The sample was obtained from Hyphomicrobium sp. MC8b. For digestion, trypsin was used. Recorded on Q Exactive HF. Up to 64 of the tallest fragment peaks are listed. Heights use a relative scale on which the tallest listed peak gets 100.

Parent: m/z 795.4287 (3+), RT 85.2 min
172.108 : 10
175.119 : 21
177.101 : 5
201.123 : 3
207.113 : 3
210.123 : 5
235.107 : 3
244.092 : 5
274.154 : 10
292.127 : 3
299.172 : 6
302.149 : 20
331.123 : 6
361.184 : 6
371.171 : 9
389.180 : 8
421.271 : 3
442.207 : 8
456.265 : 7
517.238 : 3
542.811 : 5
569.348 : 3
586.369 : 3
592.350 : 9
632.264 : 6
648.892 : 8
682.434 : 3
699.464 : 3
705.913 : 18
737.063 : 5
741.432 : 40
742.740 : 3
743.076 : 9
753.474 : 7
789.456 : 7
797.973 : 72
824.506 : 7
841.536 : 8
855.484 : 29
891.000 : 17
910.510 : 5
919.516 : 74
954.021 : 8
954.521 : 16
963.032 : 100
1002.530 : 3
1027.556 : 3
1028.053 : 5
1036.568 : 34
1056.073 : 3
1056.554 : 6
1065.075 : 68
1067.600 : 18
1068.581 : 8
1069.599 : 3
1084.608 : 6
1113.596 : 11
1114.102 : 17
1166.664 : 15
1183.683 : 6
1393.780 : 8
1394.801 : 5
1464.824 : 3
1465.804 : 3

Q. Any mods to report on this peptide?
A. No modification to report.

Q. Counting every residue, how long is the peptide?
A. It contains 24 residues.

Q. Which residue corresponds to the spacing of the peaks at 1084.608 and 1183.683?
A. The residue mass of valine (V) is 99.068, which matches the gap of 99.075.

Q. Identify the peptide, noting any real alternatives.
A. GTPGFSGADLANLVNEAALLAARR
P(correct): 99%

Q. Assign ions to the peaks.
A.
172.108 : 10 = none
175.119 : 21 = y1
177.101 : 5 = none
201.123 : 3 = none
207.113 : 3 = internal-FS-CO
210.123 : 5 = none
235.107 : 3 = internal-FS
244.092 : 5 = internal-NE
274.154 : 10 = none
292.127 : 3 = internal-GFS
299.172 : 6 = internal-LAN
302.149 : 20 = internal-PGF
331.123 : 6 = internal-SGAD
361.184 : 6 = none
371.171 : 9 = none
389.180 : 8 = internal-PGFS
421.271 : 3 = y8++
442.207 : 8 = b5-H2O
456.265 : 7 = y4-NH3
517.238 : 3 = internal-PGFSGA
542.811 : 5 = y10++
569.348 : 3 = y5-NH3
586.369 : 3 = y5
592.350 : 9 = y11++
632.264 : 6 = none
648.892 : 8 = y12++
682.434 : 3 = y6-NH3
699.464 : 3 = y6
705.913 : 18 = y13++
737.063 : 5 = none
741.432 : 40 = y14++
742.740 : 3 = y22+++
743.076 : 9 = none
753.474 : 7 = y7-NH3
789.456 : 7 = y15-NH3++
797.973 : 72 = y15++
824.506 : 7 = y8-NH3
841.536 : 8 = y8
855.484 : 29 = y16++
891.000 : 17 = y17++
910.510 : 5 = y18-H2O++
919.516 : 74 = y18++
954.021 : 8 = y19-H2O++
954.521 : 16 = y19-NH3++
963.032 : 100 = y19++
1002.530 : 3 = none
1027.556 : 3 = y20-H2O++
1028.053 : 5 = y20-NH3++
1036.568 : 34 = y20++
1056.073 : 3 = y21-H2O++
1056.554 : 6 = y21-NH3++
1065.075 : 68 = y21++
1067.600 : 18 = y10-NH3
1068.581 : 8 = none
1069.599 : 3 = none
1084.608 : 6 = y10
1113.596 : 11 = y22++
1114.102 : 17 = y22++ isotope
1166.664 : 15 = y11-NH3
1183.683 : 6 = y11
1393.780 : 8 = y13-NH3
1394.801 : 5 = none
1464.824 : 3 = y14-NH3
1465.804 : 3 = none